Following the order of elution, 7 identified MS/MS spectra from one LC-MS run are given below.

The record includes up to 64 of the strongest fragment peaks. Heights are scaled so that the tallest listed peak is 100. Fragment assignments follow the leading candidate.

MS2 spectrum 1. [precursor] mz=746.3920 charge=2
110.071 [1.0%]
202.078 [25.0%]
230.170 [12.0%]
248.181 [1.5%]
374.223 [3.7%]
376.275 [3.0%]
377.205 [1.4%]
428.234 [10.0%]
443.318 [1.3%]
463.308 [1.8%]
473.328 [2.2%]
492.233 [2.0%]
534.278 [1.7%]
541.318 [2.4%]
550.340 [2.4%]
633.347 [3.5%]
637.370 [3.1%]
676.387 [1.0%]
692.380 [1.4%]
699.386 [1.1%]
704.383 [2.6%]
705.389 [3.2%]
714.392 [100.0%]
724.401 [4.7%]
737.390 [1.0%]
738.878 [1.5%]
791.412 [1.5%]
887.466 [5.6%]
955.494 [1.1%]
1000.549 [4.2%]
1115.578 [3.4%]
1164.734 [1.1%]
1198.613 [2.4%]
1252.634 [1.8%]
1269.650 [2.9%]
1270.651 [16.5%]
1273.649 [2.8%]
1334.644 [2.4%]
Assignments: 230.170 is cleaved tag; 376.275 is y1; 377.205 is b1; 428.234 is b2-CH4SO; 463.308 is y2; 492.233 is b2; 541.318 is b3-CH4SO; 550.340 is y3; 637.370 is y4; 704.383 is b4-CH4SO; 714.392 is p-CH4SO++; 724.401 is y5; 737.390 is p-H2O++; 791.412 is b5-CH4SO; 887.466 is y6; 1000.549 is y7; 1115.578 is y8
Interpretation: [TMT6plex]-M[Oxidation]DIYSSSSK[TMT6plex]
Estimated probability: 90%
Alternatives: none
Elemental formula: C58[13C]8H108N12[15N]2O22S
Precursor mass error: +0.1 ppm
Matched intensity: 67%

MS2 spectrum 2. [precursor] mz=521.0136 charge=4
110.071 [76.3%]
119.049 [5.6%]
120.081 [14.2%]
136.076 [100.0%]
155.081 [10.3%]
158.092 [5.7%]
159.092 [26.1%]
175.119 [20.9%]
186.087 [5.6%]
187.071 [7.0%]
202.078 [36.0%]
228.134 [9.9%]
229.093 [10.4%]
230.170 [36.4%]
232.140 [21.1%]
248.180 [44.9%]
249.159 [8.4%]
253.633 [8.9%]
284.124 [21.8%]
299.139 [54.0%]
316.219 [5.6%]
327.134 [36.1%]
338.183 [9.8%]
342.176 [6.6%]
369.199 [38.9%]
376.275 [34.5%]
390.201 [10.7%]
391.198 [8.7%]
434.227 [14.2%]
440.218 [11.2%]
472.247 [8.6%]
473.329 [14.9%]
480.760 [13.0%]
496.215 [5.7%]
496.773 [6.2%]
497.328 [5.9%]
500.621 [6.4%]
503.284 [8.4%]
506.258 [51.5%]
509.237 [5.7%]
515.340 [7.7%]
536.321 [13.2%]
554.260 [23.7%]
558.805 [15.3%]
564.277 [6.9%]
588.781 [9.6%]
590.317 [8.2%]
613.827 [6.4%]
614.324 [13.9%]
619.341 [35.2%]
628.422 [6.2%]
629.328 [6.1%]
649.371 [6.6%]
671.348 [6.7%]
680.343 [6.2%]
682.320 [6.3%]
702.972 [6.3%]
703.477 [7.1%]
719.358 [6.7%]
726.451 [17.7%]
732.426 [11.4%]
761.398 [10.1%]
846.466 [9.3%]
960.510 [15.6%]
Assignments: 110.071 is H immonium; 136.076 is Y immonium; 155.081 is int. PG; 158.092 is y1-NH3; 175.119 is y1; 186.087 is int. QG; 187.071 is int. GE; 228.134 is int. LN; 229.093 is int. NN; 232.140 is y2; 253.633 is y4++; 284.124 is int. PGE; 299.139 is a2; 327.134 is b2; 342.176 is int. NNL; 369.199 is y3; 391.198 is int. YLN; 440.218 is b3; 472.247 is y8-NH3++; 480.760 is y8++; 506.258 is y4; 554.260 is b4; 558.805 is y10++; 614.324 is y11-NH3++; 619.341 is y5; 732.426 is y6; 846.466 is y7; 960.510 is y8
Interpretation: YYLNPGEQGVNNLLHHGR
Estimated probability: 99%
Alternatives: none
Elemental formula: C92H137N29O27
Precursor mass error: +0.7 ppm
Matched intensity: 60%

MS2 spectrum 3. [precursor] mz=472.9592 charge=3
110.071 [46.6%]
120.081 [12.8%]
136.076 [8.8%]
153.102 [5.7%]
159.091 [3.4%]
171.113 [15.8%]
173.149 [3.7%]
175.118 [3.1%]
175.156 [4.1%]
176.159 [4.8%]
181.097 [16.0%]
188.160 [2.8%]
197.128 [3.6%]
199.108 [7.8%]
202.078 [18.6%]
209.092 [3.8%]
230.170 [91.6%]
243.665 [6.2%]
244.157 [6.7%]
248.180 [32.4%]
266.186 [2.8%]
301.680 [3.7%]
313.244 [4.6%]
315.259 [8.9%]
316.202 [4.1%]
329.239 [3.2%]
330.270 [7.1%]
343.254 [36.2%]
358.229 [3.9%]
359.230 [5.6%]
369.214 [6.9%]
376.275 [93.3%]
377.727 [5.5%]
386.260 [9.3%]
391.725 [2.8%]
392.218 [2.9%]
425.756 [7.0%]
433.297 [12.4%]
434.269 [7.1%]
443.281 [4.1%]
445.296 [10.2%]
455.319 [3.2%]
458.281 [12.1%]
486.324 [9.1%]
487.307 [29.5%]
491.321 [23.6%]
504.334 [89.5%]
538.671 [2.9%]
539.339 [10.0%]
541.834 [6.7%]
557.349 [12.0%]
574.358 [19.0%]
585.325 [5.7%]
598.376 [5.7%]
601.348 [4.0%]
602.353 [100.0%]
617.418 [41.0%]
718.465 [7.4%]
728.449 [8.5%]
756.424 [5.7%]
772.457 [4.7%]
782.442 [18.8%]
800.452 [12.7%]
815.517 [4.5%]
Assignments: 171.113 is int. PT-CO; 181.097 is int. PT-H2O; 199.108 is int. PT; 230.170 is cleaved tag; 244.157 is y2-NH3++; 315.259 is a1; 343.254 is b1; 376.275 is y1; 486.324 is y2-H2O; 487.307 is y2-NH3; 504.334 is y2; 574.358 is a3; 585.325 is b3-NH3; 602.353 is b3; 617.418 is y3; 718.465 is y4; 772.457 is a5; 782.442 is b5-H2O; 800.452 is b5; 815.517 is y5
Interpretation: [TMT6plex]-LMQPTIQK[TMT6plex]
Estimated probability: 99%
Alternatives: none
Elemental formula: C58[13C]8H115N13[15N]2O16S
Precursor mass error: -1.3 ppm
Matched intensity: 63%

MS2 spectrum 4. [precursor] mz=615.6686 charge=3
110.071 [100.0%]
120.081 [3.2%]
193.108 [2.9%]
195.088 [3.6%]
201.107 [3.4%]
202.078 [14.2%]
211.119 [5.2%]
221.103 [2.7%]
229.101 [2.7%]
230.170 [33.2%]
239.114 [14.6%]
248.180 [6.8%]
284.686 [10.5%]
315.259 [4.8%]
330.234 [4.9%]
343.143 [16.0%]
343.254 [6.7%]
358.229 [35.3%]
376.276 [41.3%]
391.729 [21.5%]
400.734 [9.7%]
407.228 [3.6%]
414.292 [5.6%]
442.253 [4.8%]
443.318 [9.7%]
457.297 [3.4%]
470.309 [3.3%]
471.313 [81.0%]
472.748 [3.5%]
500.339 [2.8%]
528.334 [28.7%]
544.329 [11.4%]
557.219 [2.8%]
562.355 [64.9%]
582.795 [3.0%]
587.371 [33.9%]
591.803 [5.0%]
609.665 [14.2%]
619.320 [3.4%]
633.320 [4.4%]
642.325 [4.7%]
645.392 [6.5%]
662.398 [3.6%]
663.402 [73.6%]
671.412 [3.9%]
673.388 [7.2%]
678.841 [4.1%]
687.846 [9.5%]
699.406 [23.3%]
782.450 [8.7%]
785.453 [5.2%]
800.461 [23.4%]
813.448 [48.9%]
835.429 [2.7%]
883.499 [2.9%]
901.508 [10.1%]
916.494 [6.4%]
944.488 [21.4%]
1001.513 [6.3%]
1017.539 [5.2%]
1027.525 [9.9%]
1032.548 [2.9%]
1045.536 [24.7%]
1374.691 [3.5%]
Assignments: 110.071 is H immonium; 201.107 is int. PM-CO; 211.119 is int. TH-CO; 221.103 is int. TH-H2O; 229.101 is int. PM; 230.170 is cleaved tag; 239.114 is int. TH; 330.234 is a1; 343.143 is int. PMN; 358.229 is b1; 376.276 is y1; 391.729 is y4-H2O++; 400.734 is y4++; 442.253 is y5-H2O++; 443.318 is a2; 471.313 is b2; 562.355 is y2; 582.795 is b8-H2O++; 591.803 is b8++; 609.665 is p-H2O+++; 633.320 is b9-H2O++; 642.325 is b9++; 645.392 is y3-H2O; 663.402 is y3; 671.412 is a4; 678.841 is y9-H2O++; 687.846 is y9++; 699.406 is b4; 782.450 is y4-H2O; 785.453 is a5; 800.461 is y4; 813.448 is b5; 883.499 is y5-H2O; 901.508 is y5; 916.494 is a6; 944.488 is b6; 1017.539 is a7; 1027.525 is b7-H2O; 1032.548 is y6; 1045.536 is b7; 1374.691 is y9
Interpretation: [TMT6plex]-QIPMNMTHTWK[TMT6plex]
Estimated probability: 99%
Alternatives: none
Elemental formula: C77[13C]8H135N19[15N]2O20S2
Precursor mass error: -0.2 ppm
Matched intensity: 82%

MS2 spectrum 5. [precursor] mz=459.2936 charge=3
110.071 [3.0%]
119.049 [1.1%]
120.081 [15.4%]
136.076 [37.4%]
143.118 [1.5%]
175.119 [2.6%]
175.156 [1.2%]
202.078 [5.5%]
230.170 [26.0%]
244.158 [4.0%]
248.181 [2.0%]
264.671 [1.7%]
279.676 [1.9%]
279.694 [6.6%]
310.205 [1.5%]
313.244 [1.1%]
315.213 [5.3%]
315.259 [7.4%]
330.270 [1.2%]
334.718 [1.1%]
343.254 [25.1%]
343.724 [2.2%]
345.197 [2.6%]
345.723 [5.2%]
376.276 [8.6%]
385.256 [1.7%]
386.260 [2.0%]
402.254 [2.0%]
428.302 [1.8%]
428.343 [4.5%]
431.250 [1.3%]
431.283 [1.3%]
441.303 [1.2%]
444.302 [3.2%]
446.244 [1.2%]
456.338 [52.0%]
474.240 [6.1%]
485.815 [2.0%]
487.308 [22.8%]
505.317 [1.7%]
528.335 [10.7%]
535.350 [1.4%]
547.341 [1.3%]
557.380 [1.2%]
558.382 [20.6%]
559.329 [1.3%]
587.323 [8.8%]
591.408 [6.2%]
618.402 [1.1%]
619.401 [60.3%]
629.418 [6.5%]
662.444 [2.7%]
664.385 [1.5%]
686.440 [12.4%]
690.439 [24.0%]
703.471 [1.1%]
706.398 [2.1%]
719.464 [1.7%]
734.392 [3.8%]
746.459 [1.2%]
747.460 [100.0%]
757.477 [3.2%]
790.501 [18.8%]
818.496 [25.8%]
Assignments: 136.076 is Y immonium; 230.170 is cleaved tag; 279.694 is y3++; 315.213 is y4++; 315.259 is a1; 334.718 is y5-H2O++; 343.254 is b1; 343.724 is y5++; 376.276 is y1; 428.343 is a2; 441.303 is y2-H2O; 456.338 is b2; 558.382 is y3; 591.408 is a3; 619.401 is b3; 629.418 is y4; 662.444 is a4; 686.440 is y5; 690.439 is b4; 719.464 is a5; 747.460 is b5; 757.477 is y6; 790.501 is a6; 818.496 is b6
Interpretation: [TMT6plex]-LLYAGAVT[Dehydrated]K[TMT6plex]
Estimated probability: 90%
Alternatives: none
Elemental formula: C60[13C]8H112N12[15N]2O15
Precursor mass error: -3.7 ppm
Matched intensity: 77%

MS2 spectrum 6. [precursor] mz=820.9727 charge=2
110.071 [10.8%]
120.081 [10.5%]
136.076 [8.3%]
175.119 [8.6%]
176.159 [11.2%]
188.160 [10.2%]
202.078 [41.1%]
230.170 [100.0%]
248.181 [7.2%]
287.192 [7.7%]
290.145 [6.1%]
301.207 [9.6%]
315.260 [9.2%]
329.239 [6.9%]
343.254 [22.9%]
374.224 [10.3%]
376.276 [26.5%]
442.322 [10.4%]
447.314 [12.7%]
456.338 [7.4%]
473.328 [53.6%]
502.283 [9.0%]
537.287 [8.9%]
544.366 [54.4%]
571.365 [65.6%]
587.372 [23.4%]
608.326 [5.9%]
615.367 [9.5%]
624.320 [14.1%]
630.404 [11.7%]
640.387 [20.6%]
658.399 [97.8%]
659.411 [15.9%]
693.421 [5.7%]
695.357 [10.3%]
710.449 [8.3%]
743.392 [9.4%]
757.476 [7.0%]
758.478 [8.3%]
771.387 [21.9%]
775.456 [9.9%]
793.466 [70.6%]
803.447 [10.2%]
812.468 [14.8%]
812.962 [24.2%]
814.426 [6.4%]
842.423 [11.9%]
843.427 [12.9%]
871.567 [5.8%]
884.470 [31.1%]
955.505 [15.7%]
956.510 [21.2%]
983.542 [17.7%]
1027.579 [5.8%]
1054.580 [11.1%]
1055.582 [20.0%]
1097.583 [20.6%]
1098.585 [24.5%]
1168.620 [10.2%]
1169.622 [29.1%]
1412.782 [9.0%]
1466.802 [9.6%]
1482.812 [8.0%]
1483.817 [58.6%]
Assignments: 120.081 is F immonium; 136.076 is Y immonium; 230.170 is cleaved tag; 287.192 is b1; 374.224 is b2; 447.314 is y2; 537.287 is b3; 544.366 is y3; 624.320 is b4; 743.392 is a5; 757.476 is y5; 771.387 is b5; 812.468 is p-NH3++; 884.470 is b6; 983.542 is b7; 1097.583 is b8; 1098.585 is b8 iso1
Interpretation: [TMT6plex]-GSYSFLVNPK[TMT6plex]A
Estimated probability: 99%
Alternatives: none
Elemental formula: C71[13C]8H123N15[15N]2O20
Precursor mass error: -1.9 ppm
Matched intensity: 30%

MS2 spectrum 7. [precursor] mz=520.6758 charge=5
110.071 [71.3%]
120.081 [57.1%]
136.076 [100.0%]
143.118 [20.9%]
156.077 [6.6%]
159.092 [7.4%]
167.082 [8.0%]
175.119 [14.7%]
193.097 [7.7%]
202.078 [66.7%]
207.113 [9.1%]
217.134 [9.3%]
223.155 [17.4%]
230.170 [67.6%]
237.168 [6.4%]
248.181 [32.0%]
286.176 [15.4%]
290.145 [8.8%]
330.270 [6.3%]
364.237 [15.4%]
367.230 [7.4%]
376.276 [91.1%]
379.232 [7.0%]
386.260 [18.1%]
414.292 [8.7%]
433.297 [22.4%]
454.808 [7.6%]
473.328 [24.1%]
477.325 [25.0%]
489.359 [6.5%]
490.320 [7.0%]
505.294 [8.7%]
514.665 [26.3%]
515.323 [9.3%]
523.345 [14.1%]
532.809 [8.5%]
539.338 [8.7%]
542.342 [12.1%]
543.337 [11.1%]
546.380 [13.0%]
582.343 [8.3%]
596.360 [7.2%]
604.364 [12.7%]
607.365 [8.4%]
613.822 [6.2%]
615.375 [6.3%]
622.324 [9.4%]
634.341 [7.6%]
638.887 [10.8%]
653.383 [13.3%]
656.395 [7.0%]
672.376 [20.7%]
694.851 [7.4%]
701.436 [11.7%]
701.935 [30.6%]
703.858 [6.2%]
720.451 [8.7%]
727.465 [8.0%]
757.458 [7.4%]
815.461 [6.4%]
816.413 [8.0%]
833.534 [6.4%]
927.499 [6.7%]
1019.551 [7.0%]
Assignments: 110.071 is H immonium; 120.081 is F immonium; 136.076 is Y immonium; 159.092 is W immonium; 230.170 is cleaved tag; 376.276 is y1; 515.323 is b2; 539.338 is y2; 596.360 is y3; 622.324 is b8++; 653.383 is y4; 694.851 is b9-H2O++; 703.858 is b9++; 816.413 is b12++; 1019.551 is b6
Interpretation: [TMT6plex]-VWVNQYHSYPAGAPFGGYK[TMT6plex]
Estimated probability: 99%
Alternatives: none
Elemental formula: C119[13C]8H177N27[15N]2O30
Precursor mass error: +0.0 ppm
Matched intensity: 42%

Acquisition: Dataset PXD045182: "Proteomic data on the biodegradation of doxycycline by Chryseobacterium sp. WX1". Sample species: Chryseobacterium sp. P567. Recorded for this sample: strain: WX1; material: cells; time: 24 h; medium: doxycycline degradation medium. The proteins had been digested by trypsin. Fragment spectra were generated by HCD and measured on Orbitrap Exploris 480.